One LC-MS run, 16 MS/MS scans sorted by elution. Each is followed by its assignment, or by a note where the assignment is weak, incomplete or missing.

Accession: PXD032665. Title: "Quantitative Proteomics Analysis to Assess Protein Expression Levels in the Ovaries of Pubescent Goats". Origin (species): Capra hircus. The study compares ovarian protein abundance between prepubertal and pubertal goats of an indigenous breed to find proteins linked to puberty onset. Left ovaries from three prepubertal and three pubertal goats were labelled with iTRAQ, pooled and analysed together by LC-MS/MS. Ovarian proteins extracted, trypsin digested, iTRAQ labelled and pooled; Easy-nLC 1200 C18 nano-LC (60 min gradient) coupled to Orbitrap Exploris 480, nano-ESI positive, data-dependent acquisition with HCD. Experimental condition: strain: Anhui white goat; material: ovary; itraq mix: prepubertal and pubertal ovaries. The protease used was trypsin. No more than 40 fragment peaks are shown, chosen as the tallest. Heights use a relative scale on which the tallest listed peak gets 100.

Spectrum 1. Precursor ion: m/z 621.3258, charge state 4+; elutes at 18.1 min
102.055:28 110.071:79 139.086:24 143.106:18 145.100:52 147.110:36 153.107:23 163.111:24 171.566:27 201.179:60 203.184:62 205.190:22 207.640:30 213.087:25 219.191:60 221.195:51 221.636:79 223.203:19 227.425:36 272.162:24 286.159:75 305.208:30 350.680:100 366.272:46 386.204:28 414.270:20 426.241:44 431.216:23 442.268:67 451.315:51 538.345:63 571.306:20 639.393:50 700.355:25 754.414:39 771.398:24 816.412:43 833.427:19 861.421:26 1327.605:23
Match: [+304.2054]-HEEAPGHRPTTNPN[+0.9840]TSK[+304.2054] (probable, 90%)
Peaks accounted for: y1 +K[+304.2054] (451.315); y2 +S (538.345); y3 +T (639.393); y4 +N[+0.9840] (754.414); y5++ +P (426.241); b1 +[+304.2054]-H (442.268); b1++ (221.636); b2 +E (571.306); b2++ (286.159); b3 +E (700.355); b3++ (350.680); b4 +A (771.398); b4++ (386.204); b12++ (816.412); a1 (414.270); internal PN[+0.9840] (213.087); immonium E (102.055); immonium H (110.071)

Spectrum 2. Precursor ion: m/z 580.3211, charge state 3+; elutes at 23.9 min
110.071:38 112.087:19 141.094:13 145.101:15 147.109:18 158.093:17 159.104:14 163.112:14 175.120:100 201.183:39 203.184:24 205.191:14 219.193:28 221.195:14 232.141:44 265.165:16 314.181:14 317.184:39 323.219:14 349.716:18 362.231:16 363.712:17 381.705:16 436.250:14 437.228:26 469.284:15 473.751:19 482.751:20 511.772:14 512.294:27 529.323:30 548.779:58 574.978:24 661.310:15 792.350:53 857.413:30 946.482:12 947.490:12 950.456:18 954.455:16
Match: [+304.2054]-RGN[+0.9840]ETTFVPTRR (uncertain, 55%); alternatively something unlisted (uncertain, 45%)
Peaks accounted for: y1 +R (175.120); y4 +PTR (529.323); y4++ (265.165); b3++ +[+304.2054]-RGN[+0.9840] (317.184); b4++ +E (381.705); b6++ +TT (482.751); y1-NH3 (158.093); y4-NH3 (512.294); b6-H2O (946.482); b6-NH3 (947.490); b6-H2O++ (473.751); immonium R-NH3 (112.087)

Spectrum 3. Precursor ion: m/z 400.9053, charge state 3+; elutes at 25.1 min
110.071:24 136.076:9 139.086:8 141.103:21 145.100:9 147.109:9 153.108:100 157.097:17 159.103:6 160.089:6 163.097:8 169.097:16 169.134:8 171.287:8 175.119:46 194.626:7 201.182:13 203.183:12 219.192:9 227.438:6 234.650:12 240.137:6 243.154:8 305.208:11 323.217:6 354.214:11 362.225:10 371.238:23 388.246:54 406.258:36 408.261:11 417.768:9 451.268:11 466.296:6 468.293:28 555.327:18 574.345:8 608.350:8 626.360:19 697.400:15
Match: [+304.2054]-TPAASPPVR picked at isotope +1 (secure, 99%)
Peaks accounted for: y1 +R (175.119); y3 +PV (371.238); y4 +P (468.293); y4++ (234.650); y5 +S (555.327); y6 +A (626.360); y7 +A (697.400); b1 +[+304.2054]-T (406.258); b3 +PA (574.345); y3-NH3 (354.214); y4-NH3 (451.268); y6-H2O (608.350); internal PAA (240.137)

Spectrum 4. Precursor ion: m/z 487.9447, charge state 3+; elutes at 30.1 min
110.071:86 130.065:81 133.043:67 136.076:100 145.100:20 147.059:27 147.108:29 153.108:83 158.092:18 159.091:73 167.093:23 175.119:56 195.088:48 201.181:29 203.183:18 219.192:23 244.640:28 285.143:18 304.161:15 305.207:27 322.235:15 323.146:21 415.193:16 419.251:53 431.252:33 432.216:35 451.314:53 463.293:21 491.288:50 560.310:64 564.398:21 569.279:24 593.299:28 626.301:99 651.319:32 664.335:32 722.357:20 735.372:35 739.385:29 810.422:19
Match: [+304.2054]-NC[+71.0371]AAYLK[+304.2054] (probable, 90%)
Peaks accounted for: y1 +K[+304.2054] (451.314); y2 +L (564.398); b1 +[+304.2054]-N (419.251); b2 +C[+71.0371] (593.299); b3 +A (664.335); b4 +A (735.372); immonium Y (136.076)

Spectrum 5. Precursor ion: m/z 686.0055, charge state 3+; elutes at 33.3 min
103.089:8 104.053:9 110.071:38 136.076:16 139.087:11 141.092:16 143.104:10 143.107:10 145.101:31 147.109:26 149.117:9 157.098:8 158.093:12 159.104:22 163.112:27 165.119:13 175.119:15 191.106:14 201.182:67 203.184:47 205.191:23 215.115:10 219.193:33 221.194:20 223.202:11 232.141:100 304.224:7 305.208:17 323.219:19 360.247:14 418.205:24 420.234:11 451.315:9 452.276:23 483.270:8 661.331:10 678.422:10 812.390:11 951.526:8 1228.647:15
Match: [+304.2054]-FMNDYDK[+304.2054]DADGR picked at isotope +1 (secure, 99%)
Peaks accounted for: y1 +R (175.119); y2 +G (232.141); y4 +AD (418.205); y6++ +K[+304.2054]D (483.270); b1 +[+304.2054]-F (452.276); b4 +MND (812.390); y1-NH3 (158.093); y2-NH3 (215.115); immonium M (104.053); immonium Y (136.076)

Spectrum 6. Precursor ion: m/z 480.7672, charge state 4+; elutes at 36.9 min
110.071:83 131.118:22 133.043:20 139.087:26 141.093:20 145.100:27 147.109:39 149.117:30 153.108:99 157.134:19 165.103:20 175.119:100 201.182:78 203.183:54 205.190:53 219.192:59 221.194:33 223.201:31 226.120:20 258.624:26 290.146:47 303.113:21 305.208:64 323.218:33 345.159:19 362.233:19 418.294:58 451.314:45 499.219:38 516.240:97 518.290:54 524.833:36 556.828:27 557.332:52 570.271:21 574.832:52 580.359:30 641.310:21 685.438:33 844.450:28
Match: LC[+57.0215]AATAAILSK[+304.2054]PEDR (probable, 90%)
Peaks accounted for: y1 +R (175.119); y2 +D (290.146); y4 +PE (516.240); y4++ (258.624); y6++ +SK[+304.2054] (518.290); y7++ +L (574.832); b3 +LC[+57.0215]A (345.159); y4-NH3 (499.219); b6-H2O (570.271); b7-H2O (641.310); internal C[+57.0215]AA (303.113); immonium C(cam) (133.043)

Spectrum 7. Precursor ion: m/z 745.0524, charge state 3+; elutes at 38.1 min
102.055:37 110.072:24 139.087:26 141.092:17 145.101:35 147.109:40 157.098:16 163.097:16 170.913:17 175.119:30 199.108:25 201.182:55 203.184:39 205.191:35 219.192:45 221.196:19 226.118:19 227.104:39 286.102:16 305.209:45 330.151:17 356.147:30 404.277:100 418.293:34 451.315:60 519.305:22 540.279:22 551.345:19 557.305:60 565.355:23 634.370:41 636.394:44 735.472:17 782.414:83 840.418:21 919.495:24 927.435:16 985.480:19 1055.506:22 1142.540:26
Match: [+304.2054]-VFC[+57.0215]ESGASPEEVANK[+304.2054] picked at isotope +1 (secure, 99%)
Peaks accounted for: y1 +K[+304.2054] (451.315); y2 +N (565.355); y3 +A (636.394); b1 +[+304.2054]-V (404.277); b2 +F (551.345); b4 +C[+57.0215]E (840.418); b7 +SGA (1055.506); b8 +S (1142.540); immonium E (102.055); intact tag (305.209)

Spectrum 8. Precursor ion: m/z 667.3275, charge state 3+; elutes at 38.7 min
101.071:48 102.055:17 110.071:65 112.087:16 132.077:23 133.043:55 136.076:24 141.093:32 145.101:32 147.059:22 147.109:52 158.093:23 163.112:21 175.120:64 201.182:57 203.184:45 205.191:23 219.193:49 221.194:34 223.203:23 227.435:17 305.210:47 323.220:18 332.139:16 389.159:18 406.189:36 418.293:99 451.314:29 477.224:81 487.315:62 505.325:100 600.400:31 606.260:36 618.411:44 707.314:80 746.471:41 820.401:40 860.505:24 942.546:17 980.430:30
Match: [+304.2054]-LSLQNC[+57.0215]C[+57.0215]LTEAGC[+71.0371]R (favoured, 75%); alternatively something unlisted (outside chance, 25%)
Peaks accounted for: y1 +R (175.120); y3 +GC[+71.0371] (406.189); y4 +A (477.224); y5 +E (606.260); y6 +T (707.314); y7 +L (820.401); y8 +C[+57.0215] (980.430); b1 +[+304.2054]-L (418.293); b2 +S (505.325); b3 +L (618.411); b4 +Q (746.471); b5 +N (860.505); y1-NH3 (158.093); y2-NH3 (332.139); y3-NH3 (389.159); b2-H2O (487.315); b3-H2O (600.400); immonium Q (101.071); immonium E (102.055); immonium R-NH3 (112.087); immonium C(cam) (133.043); intact tag (305.210)

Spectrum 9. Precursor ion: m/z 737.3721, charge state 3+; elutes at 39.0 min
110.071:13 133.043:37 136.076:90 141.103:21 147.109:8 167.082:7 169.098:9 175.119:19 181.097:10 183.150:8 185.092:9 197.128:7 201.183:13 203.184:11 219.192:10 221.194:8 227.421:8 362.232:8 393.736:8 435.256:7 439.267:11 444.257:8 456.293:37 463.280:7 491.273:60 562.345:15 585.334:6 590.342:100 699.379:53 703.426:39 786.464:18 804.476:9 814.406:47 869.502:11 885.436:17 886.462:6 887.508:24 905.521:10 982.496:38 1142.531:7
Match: [+304.2054]-GEVITTYC[+57.0215]PAN[+0.9840]NEPIAR (secure, 98%)
Peaks accounted for: y1 +R (175.119); y4 +PIA (456.293); y5 +E (585.334); y6 +N (699.379); y7 +N[+0.9840] (814.406); y8 +A (885.436); y9 +P (982.496); y10 +C[+57.0215] (1142.531); b1 +[+304.2054]-G (362.232); b2 +E (491.273); b3 +V (590.342); b4 +I (703.426); b5 +T (804.476); b6 +T (905.521); y4-NH3 (439.267); b5-H2O (786.464); b6-H2O (887.508); a2 (463.280); a3 (562.345); internal PA-CO (141.103); internal PA (169.098); immonium C(cam) (133.043); immonium Y (136.076)

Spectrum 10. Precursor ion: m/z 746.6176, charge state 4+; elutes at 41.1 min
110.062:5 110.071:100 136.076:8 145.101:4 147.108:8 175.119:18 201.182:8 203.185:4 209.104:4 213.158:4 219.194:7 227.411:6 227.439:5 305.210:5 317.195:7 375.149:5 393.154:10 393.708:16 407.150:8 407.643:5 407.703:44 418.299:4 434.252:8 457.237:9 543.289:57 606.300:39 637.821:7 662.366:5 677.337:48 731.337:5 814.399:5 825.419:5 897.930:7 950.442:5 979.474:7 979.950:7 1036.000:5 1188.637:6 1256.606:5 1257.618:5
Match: [+304.2054]-ED[+57.0215]AHVLYSSEAFPTNFRDPEAAR (outside chance, 35%); alternatively something unlisted (favoured, 65%)
Peaks accounted for: y1 +R (175.119); y3 +AA (317.195); y5 +PE (543.289); y16++ (897.930); y17++ +Y (979.474); y18++ +L (1036.000); b1 +[+304.2054]-E (434.252); b2 +D[+57.0215] (606.300); b3 +A (677.337); b4 +H (814.399); b4++ (407.703); b5++ +V (457.237); y11-NH3 (1256.606); internal AH (209.104); internal VL (213.158); internal SSEA (375.149); immonium H (110.071); immonium Y (136.076); intact tag (305.210); y11-NH3 isotope (1257.618)

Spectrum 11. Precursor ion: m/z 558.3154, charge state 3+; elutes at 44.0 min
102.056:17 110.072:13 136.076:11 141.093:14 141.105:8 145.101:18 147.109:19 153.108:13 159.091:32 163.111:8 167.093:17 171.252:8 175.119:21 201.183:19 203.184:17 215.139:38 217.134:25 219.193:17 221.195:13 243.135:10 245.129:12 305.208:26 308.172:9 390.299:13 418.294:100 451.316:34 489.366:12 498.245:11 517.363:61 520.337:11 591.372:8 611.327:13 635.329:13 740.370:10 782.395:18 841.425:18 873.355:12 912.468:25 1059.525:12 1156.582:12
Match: [+304.2054]-LVPFATELH[+57.0215]ER (uncertain, 40%); alternatively [+304.2054]-LVPFATELHE[+57.0215]R (outside chance, 35%); alternatively something unlisted (outside chance, 25%)
Peaks accounted for (first sequence): y1 +R (175.119); y3 +H[+57.0215]E (498.245); y4 +L (611.327); y5 +E (740.370); y6 +T (841.425); y7 +A (912.468); y8 +F (1059.525); y9 +P (1156.582); b1 +[+304.2054]-L (418.294); b2 +V (517.363); a1 (390.299); a2 (489.366); internal EL-CO (215.139); internal PF-CO (217.134); internal EL (243.135); internal PF (245.129); internal LH[+57.0215] (308.172); immonium E (102.056); immonium H (110.072)

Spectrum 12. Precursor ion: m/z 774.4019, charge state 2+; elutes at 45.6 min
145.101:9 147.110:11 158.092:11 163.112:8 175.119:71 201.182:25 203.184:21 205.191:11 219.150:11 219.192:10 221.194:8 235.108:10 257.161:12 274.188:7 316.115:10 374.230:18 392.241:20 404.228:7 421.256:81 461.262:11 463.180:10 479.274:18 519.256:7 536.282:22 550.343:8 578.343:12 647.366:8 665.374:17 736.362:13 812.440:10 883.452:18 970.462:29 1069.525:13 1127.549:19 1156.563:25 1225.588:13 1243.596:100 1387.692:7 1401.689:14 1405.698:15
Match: [+304.2054]-SSVSFAEDFVR (secure, 99%)
Peaks accounted for: y1 +R (175.119); y2 +V (274.188); y3 +F (421.256); y4 +D (536.282); y6 +AE (736.362); y8 +SF (970.462); y9 +V (1069.525); y10 +S (1156.563); b1 +[+304.2054]-S (392.241); b2 +S (479.274); b3 +V (578.343); b4 +S (665.374); b5 +F (812.440); b8 +AED (1127.549); y1-NH3 (158.092); y2-NH3 (257.161); y3-NH3 (404.228); y4-NH3 (519.256); b2-H2O (461.262); b4-H2O (647.366); a3 (550.343); internal SF (235.108); internal AED (316.115); internal FAED (463.180)

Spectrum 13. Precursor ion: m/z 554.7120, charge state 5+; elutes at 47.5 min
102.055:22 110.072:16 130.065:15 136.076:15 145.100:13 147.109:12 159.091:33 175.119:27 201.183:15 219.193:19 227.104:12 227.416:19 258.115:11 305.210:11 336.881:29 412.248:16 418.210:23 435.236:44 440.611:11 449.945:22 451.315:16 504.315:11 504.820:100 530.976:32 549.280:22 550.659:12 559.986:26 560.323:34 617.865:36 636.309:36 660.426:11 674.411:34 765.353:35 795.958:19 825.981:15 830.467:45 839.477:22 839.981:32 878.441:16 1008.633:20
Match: [+304.2054]-RK[+304.2054]DPELWGSVLLESNPYR picked at isotope +2 (secure, 99%)
Peaks accounted for: y1 +R (175.119); y3 +PY (435.236); y4 +N (549.280); y5 +S (636.309); y6 +E (765.353); y7 +L (878.441); b3 +[+304.2054]-RK[+304.2054]D (1008.633); b3++ (504.820); b3+++ (336.881); b5++ +PE (617.865); b5+++ (412.248); b6++ +L (674.411); b6+++ (449.945); b8++ +WG (795.958); b8+++ (530.976); b9++ +S (839.477); b9+++ (559.986); y3-NH3 (418.210); b9-H2O++ (830.467); internal PE (227.104); immonium E (102.055); immonium Y (136.076); immonium W (159.091); intact tag (305.210); b9+++ isotope (560.323); b9++ isotope (839.981)

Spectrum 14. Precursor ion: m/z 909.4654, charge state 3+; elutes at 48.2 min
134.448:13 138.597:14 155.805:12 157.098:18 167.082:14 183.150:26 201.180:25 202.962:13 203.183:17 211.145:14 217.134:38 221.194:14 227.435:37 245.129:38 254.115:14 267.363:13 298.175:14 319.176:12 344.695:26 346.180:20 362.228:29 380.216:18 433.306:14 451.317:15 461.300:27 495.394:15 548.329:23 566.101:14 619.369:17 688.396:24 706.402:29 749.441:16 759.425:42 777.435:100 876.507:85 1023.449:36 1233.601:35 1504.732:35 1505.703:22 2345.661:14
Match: [+304.2054]-GVSASAVPFTPSSPLLSC[+57.0215]SQEGSR picked at isotope +1 (probable, 90%)
Peaks accounted for: y3 +GSR (319.176); y9 (1023.449); y11 +PL (1233.601); y14 +PSS (1504.732); b1 +[+304.2054]-G (362.228); b2 +V (461.300); b3 +S (548.329); b4 +A (619.369); b5 +S (706.402); b6 +A (777.435); b7 +V (876.507); y2-NH3 (245.129); b5-H2O (688.396); b6-H2O (759.425); a2 (433.306); a6 (749.441); internal PL-CO (183.150); internal PL (211.145); internal SPL (298.175)

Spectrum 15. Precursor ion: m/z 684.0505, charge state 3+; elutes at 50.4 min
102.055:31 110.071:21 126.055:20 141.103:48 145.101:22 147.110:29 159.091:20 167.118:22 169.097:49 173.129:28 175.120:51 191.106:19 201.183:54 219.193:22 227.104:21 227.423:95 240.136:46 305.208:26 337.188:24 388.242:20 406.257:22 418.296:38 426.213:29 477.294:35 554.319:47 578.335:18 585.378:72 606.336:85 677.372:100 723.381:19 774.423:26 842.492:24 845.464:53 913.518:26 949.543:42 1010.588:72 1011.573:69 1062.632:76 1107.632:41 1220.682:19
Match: [+304.2054]-TAEAPAPPPAAWPLISR picked at isotope +1 (secure, 99%)
Peaks accounted for: y1 +R (175.120); y5 (585.378); y7 +AW (842.492); y8 +A (913.518); y9 +P (1010.588); y10 +P (1107.632); y10++ (554.319); b1 +[+304.2054]-T (406.257); b2 +A (477.294); b3 +E (606.336); b4 +A (677.372); b5 +P (774.423); b6 +A (845.464); a3 (578.335); internal AP-CO (141.103); internal AP (169.097); internal APA (240.136); internal APAP (337.188); internal PAAW (426.213); immonium E (102.055); immonium W (159.091)

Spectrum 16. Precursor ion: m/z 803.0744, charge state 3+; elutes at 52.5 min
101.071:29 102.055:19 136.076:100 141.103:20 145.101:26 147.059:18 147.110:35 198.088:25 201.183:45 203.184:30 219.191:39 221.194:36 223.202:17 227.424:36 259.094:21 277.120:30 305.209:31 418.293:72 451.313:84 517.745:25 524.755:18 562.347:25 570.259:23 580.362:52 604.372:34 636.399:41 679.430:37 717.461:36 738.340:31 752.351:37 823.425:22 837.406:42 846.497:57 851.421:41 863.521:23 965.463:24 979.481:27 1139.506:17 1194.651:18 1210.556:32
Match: none found